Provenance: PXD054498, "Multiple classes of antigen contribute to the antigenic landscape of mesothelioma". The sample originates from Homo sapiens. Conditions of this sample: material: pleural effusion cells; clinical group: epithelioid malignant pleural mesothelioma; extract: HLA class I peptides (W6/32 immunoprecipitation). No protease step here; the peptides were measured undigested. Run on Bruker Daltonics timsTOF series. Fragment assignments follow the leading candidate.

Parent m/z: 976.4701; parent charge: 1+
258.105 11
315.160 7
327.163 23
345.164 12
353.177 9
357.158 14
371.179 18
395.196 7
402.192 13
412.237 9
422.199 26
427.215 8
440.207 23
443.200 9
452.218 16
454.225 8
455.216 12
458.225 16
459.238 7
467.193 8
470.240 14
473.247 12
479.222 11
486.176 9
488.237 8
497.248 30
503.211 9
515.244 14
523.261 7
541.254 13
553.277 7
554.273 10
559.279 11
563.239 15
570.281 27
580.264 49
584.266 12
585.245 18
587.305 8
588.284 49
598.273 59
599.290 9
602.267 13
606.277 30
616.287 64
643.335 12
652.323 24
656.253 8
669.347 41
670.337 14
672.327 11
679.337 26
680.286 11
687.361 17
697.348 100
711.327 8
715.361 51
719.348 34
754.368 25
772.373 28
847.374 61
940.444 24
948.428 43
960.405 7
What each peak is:
258.105 b2
315.160 internal-GTVG
371.179 b3
440.207 b4-H2O
458.225 b4
497.248 b5-H2O
515.244 b5
588.284 y6-H2O
598.273 b6-H2O
599.290 b6-NH3
606.277 y6
616.287 b6
687.361 a7
697.348 b7-H2O
715.361 b7
719.348 y7
754.368 b8-H2O
772.373 b8
Sequence: EQISGTVGW (prob. 99%)
Modifications: none
Calculated mass: 975.4662 Da
Intensity explained: 45%
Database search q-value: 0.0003
Source protein: Multiple epidermal growth factor-like domains protein 8 (MEGF8, Q7Z7M0)
Species: Homo sapiens
Order taken from the database: E1-Q2